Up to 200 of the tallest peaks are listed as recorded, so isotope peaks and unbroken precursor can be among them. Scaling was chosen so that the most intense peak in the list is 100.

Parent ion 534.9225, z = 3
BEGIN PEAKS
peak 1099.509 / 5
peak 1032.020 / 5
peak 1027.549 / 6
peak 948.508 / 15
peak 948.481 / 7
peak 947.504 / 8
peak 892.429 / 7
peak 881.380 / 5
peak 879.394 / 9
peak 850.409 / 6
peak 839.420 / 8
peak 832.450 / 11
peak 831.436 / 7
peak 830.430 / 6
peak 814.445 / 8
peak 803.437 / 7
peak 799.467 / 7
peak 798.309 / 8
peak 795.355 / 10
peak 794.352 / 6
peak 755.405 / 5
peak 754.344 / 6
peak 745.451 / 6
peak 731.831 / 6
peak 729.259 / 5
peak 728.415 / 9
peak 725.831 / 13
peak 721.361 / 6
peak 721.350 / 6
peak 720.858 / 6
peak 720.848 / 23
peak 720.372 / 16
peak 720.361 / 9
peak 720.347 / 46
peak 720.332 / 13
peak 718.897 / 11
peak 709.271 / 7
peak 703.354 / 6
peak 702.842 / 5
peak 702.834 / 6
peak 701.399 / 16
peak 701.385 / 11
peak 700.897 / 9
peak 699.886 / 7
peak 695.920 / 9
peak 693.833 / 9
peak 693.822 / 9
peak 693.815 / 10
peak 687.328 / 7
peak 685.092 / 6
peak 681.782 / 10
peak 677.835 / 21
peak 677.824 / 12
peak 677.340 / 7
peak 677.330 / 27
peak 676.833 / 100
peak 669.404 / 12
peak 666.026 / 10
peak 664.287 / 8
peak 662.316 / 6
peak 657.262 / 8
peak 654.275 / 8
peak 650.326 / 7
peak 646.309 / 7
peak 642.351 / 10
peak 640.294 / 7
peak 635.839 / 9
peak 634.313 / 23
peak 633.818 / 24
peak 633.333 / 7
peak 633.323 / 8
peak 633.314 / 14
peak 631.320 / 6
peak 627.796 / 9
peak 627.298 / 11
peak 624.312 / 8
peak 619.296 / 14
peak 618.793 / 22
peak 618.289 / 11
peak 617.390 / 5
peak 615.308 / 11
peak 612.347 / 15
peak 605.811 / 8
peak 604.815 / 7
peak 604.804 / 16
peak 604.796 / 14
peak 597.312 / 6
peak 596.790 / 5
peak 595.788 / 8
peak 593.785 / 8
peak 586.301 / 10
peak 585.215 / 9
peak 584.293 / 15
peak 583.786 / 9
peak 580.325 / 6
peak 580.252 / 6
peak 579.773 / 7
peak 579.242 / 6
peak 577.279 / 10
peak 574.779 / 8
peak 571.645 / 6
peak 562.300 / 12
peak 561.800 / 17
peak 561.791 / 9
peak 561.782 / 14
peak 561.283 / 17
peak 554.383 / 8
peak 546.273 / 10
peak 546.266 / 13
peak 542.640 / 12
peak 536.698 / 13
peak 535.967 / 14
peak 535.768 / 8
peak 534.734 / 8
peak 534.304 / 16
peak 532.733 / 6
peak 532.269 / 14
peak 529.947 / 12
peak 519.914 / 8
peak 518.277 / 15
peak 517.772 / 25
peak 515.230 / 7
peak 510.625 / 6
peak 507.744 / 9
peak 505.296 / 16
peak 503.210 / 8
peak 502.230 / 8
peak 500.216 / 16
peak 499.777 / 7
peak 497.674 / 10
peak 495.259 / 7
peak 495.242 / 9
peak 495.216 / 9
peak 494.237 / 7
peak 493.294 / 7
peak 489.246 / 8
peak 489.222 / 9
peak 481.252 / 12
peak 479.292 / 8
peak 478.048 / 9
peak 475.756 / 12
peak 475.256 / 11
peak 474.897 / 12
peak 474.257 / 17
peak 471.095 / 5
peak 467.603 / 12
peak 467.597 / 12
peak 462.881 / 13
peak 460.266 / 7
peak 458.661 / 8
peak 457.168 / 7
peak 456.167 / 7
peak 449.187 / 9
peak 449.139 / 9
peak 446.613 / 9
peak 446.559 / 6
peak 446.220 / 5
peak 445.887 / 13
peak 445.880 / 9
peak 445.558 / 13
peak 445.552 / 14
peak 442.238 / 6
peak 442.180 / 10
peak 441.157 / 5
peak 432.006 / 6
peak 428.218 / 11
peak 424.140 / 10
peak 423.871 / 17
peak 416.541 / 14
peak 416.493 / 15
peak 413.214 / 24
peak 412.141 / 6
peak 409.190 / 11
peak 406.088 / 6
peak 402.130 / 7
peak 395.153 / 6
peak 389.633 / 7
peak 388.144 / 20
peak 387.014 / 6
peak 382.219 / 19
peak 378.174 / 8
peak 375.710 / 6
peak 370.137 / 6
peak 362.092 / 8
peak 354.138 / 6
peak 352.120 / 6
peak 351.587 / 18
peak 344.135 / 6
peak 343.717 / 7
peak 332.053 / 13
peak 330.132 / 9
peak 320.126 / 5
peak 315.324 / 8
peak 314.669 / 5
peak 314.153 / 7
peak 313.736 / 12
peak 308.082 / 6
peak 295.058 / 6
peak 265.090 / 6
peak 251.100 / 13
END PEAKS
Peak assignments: y4 at 413.214, y6 +AK at 612.347, y9 +PTH at 947.504, y9++ at 474.257, y10++ +S at 517.772, y11++ +S at 561.283, y12++ +S at 604.804, y13++ +G at 633.314, y14++ +S at 676.833, y15++ +S at 720.347, b2 +YS at 251.100, b4 +SG at 395.153, y13-H2O++ at 624.312, b3-H2O at 320.126, y10++ M+1 at 518.277, y11++ M+1 at 561.782, y14++ M+1 at 677.330, y14++ M+1 at 677.340, y14++ M+2 at 677.835, y15++ M+1 at 720.848, y15++ M+2 at 721.350
Suggested sequence: YSSGSSSPTHAKSAHV
Estimated confidence: 99%
Elemental formula: C67H103N21O25; Theoretical neutral mass: 1601.7434 Da; Matched intensity: 21%; Cleavages seen: 9 of 15; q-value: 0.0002; From protein: Claudin-11 (Cldn11, Q60771); Protein positions: 192-207; Neutral mass: 1601.746 Da

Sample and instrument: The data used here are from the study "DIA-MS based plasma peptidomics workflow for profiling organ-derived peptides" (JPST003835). The sample was sourced from Mus musculus. Experimental condition: material: cerebellum; extract: endogenous peptide extract. Protease treatment was omitted before the peptides were measured. Acquired on timsTOF HT.